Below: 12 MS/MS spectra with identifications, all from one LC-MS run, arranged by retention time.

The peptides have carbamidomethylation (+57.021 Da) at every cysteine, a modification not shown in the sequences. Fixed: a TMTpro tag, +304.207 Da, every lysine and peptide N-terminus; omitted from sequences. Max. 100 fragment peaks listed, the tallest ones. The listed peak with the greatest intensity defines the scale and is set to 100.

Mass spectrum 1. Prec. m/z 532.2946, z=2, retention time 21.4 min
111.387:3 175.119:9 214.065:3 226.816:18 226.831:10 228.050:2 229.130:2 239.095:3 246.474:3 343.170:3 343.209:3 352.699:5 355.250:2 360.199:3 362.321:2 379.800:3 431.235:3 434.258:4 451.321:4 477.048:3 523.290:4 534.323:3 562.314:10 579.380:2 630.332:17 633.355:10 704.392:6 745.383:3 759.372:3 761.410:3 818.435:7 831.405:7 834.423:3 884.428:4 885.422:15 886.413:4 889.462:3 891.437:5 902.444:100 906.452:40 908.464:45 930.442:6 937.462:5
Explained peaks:
y1: 175.119
y4: 360.199
y5: 431.235
y8: 630.332
b1: 434.258
b3: 562.314
b4: 633.355
b5: 704.392
b6: 761.410
b7: 818.435
b8: 889.462
y2-NH3: 229.130
y4-NH3: 343.170
a3: 534.323
precursor-H2O^2: 523.290
Sequence: EGAAAGGAR
Chance of being right: 0.99
Precursor mass error: +0.4 ppm
Intensity explained: 22%
Cleavages seen: 7 of 8

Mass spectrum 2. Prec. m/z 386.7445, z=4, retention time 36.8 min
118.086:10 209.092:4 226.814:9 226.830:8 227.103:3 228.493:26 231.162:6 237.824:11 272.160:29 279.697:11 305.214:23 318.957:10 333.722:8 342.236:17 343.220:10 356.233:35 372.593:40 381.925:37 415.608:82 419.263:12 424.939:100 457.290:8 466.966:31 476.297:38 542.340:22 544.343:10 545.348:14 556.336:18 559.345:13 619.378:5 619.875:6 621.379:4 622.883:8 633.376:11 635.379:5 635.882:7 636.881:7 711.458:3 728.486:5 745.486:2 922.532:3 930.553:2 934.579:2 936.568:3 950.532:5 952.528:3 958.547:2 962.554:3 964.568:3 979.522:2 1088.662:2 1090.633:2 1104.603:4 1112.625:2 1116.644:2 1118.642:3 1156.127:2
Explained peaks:
y1: 118.086
y3: 272.160
b1^2: 231.162
b3: 711.458
b3^2: 356.233
b3^3: 237.824
b4^3: 381.925
b5^3: 424.939
b6^3: 457.290
b7^3: 476.297
tag ion: 305.214
Sequence: RLHKEPGV
Chance of being right: 0.90
Precursor mass error: -0.2 ppm
Intensity explained: 40%
Cleavages seen: 6 of 7

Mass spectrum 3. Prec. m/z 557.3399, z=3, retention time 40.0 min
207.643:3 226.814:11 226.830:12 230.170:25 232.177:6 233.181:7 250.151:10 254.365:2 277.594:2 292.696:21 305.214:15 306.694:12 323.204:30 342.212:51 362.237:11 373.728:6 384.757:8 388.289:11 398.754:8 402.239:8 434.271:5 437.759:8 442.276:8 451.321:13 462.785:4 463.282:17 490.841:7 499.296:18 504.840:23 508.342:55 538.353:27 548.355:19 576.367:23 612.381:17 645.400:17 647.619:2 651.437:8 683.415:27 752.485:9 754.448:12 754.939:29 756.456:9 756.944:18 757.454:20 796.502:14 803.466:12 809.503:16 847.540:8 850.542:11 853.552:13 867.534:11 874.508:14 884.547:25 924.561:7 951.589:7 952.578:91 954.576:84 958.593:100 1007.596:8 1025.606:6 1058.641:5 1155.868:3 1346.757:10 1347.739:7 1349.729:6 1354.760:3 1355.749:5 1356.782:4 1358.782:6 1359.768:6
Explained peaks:
y1: 451.321
y2: 508.342
y3: 645.400
y3^2: 323.204
y4^2: 373.728
y5: 803.466
y5^2: 402.239
y6: 874.508
y6^2: 437.759
y8: 1058.641
b1: 442.276
b2: 499.296
b2^2: 250.151
b3: 612.381
b3^2: 306.694
b4: 683.415
b4^2: 342.212
b5: 796.502
b5^2: 398.754
b6: 867.534
b6^2: 434.271
b7: 924.561
b7^2: 462.785
b8: 1025.606
b8-H2O: 1007.596
tag ion: 305.214
Sequence: HGIAIAGTHGK
Chance of being right: 0.99
Precursor mass error: +3.5 ppm
Intensity explained: 34%
Cleavages seen: 10 of 10

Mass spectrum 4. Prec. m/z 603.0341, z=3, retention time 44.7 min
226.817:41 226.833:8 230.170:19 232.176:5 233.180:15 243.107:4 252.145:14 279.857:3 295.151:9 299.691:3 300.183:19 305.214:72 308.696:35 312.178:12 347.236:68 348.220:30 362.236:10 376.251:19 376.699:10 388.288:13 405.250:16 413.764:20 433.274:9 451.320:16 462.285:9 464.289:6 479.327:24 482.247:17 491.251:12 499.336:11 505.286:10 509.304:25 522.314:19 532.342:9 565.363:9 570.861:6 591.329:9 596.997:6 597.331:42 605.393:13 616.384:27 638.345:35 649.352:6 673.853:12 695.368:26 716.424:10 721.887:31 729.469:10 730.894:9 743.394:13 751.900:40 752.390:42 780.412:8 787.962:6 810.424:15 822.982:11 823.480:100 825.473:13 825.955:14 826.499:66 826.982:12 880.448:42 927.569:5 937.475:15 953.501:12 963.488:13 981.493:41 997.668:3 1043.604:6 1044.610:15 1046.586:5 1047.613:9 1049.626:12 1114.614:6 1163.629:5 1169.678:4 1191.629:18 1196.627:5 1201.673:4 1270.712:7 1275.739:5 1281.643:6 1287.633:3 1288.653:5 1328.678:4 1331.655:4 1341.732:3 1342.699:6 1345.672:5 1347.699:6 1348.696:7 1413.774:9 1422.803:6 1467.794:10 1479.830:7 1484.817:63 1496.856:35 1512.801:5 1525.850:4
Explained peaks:
y1: 451.320
y2: 565.363
y3: 997.668
y3^2: 499.336
y7^2: 716.424
b1: 376.251
b2: 433.274
b3: 532.342
b5: 810.424
tag ion: 305.214
Sequence: AGVYDKNK
Chance of being right: 0.90
Precursor mass error: -0.9 ppm
Intensity explained: 11%
Cleavages seen: 6 of 7

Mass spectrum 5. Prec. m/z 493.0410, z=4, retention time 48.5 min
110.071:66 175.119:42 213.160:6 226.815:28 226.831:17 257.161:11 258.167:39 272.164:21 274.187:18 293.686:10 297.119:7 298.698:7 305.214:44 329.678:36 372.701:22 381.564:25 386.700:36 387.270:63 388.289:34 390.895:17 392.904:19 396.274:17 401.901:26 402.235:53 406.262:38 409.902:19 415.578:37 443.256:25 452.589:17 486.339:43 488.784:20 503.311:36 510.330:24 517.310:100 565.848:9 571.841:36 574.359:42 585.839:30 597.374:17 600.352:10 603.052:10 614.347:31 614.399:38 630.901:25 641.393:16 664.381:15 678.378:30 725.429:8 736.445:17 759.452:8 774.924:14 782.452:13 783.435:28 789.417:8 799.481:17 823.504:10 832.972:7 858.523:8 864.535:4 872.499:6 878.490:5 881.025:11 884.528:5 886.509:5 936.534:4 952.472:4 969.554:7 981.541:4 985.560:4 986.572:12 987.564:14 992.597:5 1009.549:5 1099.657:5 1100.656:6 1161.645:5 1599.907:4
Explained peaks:
y1: 175.119
y2: 274.187
y3: 387.270
y4: 486.339
y5: 614.399
y7: 799.481
y8: 936.534
y10: 1161.645
y13^2: 783.435
b6^2: 517.310
b7^2: 585.839
b7^3: 390.895
b8^2: 614.347
b8^3: 409.902
b9^2: 678.378
b9^3: 452.589
y2-NH3: 257.161
y5-NH3: 597.374
y6-NH3: 725.429
y7-NH3: 782.452
y13-NH3^2: 774.924
precursor-NH3^4: 488.784
internal-VL: 213.160
imm H: 110.071
tag ion: 305.214
Sequence: VTFRPQHGQQVLVR
Chance of being right: 0.99
Precursor mass error: +0.4 ppm
Intensity explained: 44%
Cleavages seen: 10 of 13

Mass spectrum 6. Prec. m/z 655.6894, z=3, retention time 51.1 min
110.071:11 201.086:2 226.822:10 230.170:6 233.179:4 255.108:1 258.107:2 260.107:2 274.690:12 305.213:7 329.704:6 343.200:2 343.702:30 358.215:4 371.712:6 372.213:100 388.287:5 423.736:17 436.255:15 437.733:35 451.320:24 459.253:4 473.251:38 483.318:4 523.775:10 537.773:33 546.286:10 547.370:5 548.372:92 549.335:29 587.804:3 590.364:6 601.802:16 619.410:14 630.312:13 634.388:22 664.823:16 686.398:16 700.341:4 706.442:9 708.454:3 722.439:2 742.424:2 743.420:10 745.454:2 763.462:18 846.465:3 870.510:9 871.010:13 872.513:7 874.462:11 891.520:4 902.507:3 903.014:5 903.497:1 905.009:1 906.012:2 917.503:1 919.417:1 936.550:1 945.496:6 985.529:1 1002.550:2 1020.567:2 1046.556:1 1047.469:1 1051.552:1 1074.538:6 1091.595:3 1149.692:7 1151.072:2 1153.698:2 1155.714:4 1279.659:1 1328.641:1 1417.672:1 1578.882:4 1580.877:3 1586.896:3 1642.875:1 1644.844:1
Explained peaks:
y1: 451.320
y2: 548.372
y2^2: 274.690
y3: 619.410
y4: 706.442
y5: 763.462
y6: 891.520
y7: 1020.567
y8: 1091.595
y10: 1279.659
b1: 436.255
b2: 549.335
b3: 686.398
b3^2: 343.702
b4: 743.420
b4^2: 372.213
b5: 874.462
b5^2: 437.733
b6: 945.496
b6^2: 473.251
b7: 1074.538
b7^2: 537.773
b8^2: 601.802
b9^2: 630.312
y5-H2O: 745.454
y7-H2O: 1002.550
b10-H2O: 1328.641
b10-H2O^2: 664.823
b11-H2O^2: 700.341
a5: 846.465
a6: 917.503
internal-AE: 201.086
internal-EQ: 258.107
internal-GMA: 260.107
imm H: 110.071
tag ion: 305.213
Sequence: MLHGMAEQGSAPK
Chance of being right: 0.99
Precursor mass error: -0.3 ppm
Intensity explained: 74%
Cleavages seen: 12 of 12

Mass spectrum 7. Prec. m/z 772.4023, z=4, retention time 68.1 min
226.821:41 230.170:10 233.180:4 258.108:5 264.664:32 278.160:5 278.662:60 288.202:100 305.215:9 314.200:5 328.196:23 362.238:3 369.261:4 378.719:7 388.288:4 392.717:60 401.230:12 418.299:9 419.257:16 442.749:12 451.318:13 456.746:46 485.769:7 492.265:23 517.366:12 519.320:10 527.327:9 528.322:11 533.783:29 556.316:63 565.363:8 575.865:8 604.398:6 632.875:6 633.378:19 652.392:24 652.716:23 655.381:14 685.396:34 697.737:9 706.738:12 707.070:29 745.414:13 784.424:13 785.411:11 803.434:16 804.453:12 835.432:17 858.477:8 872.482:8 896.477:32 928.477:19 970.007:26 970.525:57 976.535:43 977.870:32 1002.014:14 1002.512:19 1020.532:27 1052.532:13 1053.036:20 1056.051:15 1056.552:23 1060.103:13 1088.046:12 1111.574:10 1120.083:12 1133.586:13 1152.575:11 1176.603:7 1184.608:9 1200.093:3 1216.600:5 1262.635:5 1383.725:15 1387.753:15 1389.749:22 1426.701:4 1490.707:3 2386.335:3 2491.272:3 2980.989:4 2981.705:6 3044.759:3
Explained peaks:
y5: 527.327
y7: 685.396
y16^2: 835.432
y17^2: 928.477
y18^2: 1002.014
y19^2: 1052.532
y20^2: 1088.046
y22^2: 1216.600
b1: 362.238
b2: 419.257
b3: 556.316
b3^2: 278.662
b4: 655.381
b4^2: 328.196
b5: 784.424
b5^2: 392.717
b6^2: 456.746
b7^2: 492.265
y16-CH4SO^2: 803.434
y17-CH4SO^2: 896.477
y18-CH4SO^2: 970.007
y19-CH4SO^2: 1020.532
y20-CH4SO^2: 1056.051
y22-CH4SO^2: 1184.608
b8-H2O^2: 533.783
a3: 528.322
tag ion: 305.215
y18^2 13C: 1002.512
y19^2 13C: 1053.036
y20-CH4SO^2 13C: 1056.552
Sequence: GGHVEQATFWTGLRPM[+15.9949]TPDGTPVVGR
Chance of being right: 0.90
Precursor mass error: +2.4 ppm
Intensity explained: 47%
Cleavages seen: 12 of 25

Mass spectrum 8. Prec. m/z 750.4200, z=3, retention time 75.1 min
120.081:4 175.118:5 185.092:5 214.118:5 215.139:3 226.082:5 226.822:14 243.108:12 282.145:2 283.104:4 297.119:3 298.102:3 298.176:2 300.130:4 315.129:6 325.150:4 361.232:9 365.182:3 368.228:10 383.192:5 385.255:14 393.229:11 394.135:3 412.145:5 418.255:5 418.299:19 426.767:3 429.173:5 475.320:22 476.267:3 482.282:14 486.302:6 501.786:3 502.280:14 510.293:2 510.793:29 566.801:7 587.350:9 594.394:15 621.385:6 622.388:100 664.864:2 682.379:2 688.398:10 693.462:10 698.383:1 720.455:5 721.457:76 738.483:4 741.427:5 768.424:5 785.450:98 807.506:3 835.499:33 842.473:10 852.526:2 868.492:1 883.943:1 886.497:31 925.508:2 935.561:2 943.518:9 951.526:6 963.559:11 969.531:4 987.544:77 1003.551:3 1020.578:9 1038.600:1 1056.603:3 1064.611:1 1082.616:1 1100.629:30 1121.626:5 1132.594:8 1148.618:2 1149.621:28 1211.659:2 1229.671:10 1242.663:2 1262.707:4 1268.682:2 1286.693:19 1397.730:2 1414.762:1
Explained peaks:
y1: 175.118
y3: 385.255
y4: 486.302
y5: 587.350
y6: 688.398
y7: 785.450
y7^2: 393.229
y8: 886.497
y9: 987.544
y10: 1100.629
y11: 1229.671
y12: 1286.693
y13: 1414.762
b1: 418.299
b2: 475.320
b3: 622.388
b4: 721.457
b5: 835.499
b6: 963.559
b7: 1020.578
b8: 1149.621
b9: 1262.707
y3-NH3: 368.228
y7-NH3: 768.424
y8-H2O: 868.492
y9-H2O: 969.531
y10-H2O: 1082.616
y11-H2O: 1211.659
y12-H2O: 1268.682
y13-NH3: 1397.730
b7-NH3: 1003.551
b8-NH3: 1132.594
a3: 594.394
a4: 693.462
a5: 807.506
a6: 935.561
a8: 1121.626
internal-VN: 214.118
internal-IT: 215.139
internal-NQ: 243.108
internal-QGE-H2O: 297.119
internal-NQG: 300.130
internal-QGE: 315.129
internal-NQGE: 429.173
imm F: 120.081
Sequence: LGFVNQGEITTPTTTPIR
Chance of being right: 0.99
Precursor mass error: -0.3 ppm
Intensity explained: 78%
Cleavages seen: 16 of 17

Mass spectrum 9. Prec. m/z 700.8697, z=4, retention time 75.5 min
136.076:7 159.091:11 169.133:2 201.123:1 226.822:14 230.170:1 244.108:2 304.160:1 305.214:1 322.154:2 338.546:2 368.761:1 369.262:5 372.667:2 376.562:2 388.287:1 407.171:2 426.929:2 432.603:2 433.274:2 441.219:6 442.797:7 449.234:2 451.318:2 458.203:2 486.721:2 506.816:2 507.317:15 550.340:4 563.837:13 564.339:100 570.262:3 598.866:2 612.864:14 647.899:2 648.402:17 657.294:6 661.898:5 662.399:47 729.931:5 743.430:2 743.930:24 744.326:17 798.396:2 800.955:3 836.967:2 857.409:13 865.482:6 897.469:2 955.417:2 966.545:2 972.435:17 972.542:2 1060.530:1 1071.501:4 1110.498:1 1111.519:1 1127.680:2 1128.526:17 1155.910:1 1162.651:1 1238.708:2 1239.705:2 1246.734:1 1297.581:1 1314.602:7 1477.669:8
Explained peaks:
y2: 304.160
y3: 441.219
y4: 570.262
y5: 657.294
y6: 744.326
y6^2: 372.667
y7: 857.409
y8: 972.435
y8^2: 486.721
y9: 1071.501
y10: 1128.526
y11: 1314.602
y12: 1477.669
b1^2: 369.262
b2^2: 442.797
b3^2: 507.317
b4: 1127.680
b4^2: 564.339
b5^2: 612.864
b6^2: 662.399
b7^2: 743.930
b8^2: 836.967
b9^2: 865.482
y8-NH3: 955.417
y11-NH3: 1297.581
internal-LS: 201.123
internal-WG: 244.108
internal-YWG: 407.171
internal-WGVD: 458.203
imm Y: 136.076
imm W: 159.091
tag ion: 305.214
Sequence: KFENPVYWGVDLSSEHER
Chance of being right: 0.99
Precursor mass error: +0.7 ppm
Intensity explained: 76%
Cleavages seen: 16 of 17

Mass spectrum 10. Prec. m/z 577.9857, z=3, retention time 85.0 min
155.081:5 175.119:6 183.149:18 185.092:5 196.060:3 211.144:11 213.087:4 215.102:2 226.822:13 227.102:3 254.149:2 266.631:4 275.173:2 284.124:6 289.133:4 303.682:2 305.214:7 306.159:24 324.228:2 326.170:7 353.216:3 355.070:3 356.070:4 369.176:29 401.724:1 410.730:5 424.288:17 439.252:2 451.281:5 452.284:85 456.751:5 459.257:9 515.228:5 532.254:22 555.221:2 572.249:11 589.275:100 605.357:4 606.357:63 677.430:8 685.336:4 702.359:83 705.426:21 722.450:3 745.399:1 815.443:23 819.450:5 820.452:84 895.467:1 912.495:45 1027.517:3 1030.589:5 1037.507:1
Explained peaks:
y1: 175.119
y2: 306.159
y4: 532.254
y4^2: 266.631
y5: 589.275
y6: 702.359
y7: 815.443
y8: 912.495
y8^2: 456.751
y9: 1027.517
b1: 452.284
b3: 606.357
b4: 705.426
b5: 820.452
b7: 1030.589
y2-NH3: 289.133
y4-NH3: 515.228
y5-NH3: 572.249
y6-NH3: 685.336
y8-NH3: 895.467
a1: 424.288
a4: 677.430
internal-PG: 155.081
internal-PL-CO: 183.149
internal-DP-CO: 185.092
internal-PL: 211.144
internal-DP: 213.087
internal-VD: 215.102
internal-PE: 227.102
internal-PGV: 254.149
internal-GPE: 284.124
internal-PLL: 324.228
internal-DPL: 326.170
internal-PGVD: 369.176
internal-DPLL: 439.252
tag ion: 305.214
Sequence: FPGVDPLLGPEMR
Chance of being right: 0.99
Precursor mass error: +0.1 ppm
Intensity explained: 92%
Cleavages seen: 10 of 12

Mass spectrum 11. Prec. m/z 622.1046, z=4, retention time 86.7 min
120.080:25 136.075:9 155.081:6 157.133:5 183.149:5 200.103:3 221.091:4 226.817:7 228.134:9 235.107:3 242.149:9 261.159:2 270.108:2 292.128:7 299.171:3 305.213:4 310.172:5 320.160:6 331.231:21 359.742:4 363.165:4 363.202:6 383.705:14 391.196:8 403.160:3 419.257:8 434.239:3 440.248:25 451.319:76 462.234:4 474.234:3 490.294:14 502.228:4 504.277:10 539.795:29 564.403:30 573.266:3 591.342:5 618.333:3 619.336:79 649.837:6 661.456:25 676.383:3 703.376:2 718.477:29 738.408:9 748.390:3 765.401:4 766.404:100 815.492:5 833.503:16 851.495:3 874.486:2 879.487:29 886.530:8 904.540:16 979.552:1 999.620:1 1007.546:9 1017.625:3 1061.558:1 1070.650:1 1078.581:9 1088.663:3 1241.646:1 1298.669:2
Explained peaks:
y1: 451.319
y2: 564.403
y3: 661.456
y3^2: 331.231
y4: 718.477
y4^2: 359.742
y5: 833.503
y6: 904.540
y7: 1017.625
y8: 1088.663
b1: 419.257
b2: 490.294
b3: 619.336
b4: 766.404
b5: 879.487
b6: 1007.546
b7: 1078.581
b8: 1241.646
b9: 1298.669
y5-H2O: 815.492
y6-H2O: 886.530
y7-H2O: 999.620
y8-H2O: 1070.650
y14-H2O^2: 851.495
b4-H2O: 748.390
b7-NH3: 1061.558
a3: 591.342
a4: 738.408
a6: 979.552
internal-GP: 155.081
internal-QA: 200.103
internal-YG: 221.091
internal-GVA: 228.134
internal-AY: 235.107
internal-LQ: 242.149
internal-FL: 261.159
internal-DGP: 270.108
internal-AYG: 292.128
internal-YGV: 320.160
internal-QAY: 363.165
internal-AYGV: 391.196
imm F: 120.080
imm Y: 136.075
tag ion: 305.213
Sequence: NAEFLQAYGVAIADGPLK
Chance of being right: 0.99
Precursor mass error: +0.8 ppm
Intensity explained: 81%
Cleavages seen: 17 of 17

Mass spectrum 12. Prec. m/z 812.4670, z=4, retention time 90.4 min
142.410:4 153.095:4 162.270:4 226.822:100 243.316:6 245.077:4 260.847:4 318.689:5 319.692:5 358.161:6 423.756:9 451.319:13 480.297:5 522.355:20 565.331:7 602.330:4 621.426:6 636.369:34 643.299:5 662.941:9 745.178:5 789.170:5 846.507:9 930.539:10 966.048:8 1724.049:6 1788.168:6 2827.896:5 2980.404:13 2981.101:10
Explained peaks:
y1: 451.319
y2: 522.355
y3: 621.426
y7^2: 662.941
y11^2: 930.539
y12^2: 966.048
b2: 565.331
b3: 636.369
b5: 846.507
internal-LDE: 358.161
Sequence: M[+15.9949]IAPILDEIADEYQGKLTVAK
Chance of being right: 0.90
Precursor mass error: -0.4 ppm
Intensity explained: 36%
Cleavages seen: 9 of 20

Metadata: Proteins were digested with trypsin. The instrument used was Orbitrap Fusion Lumos.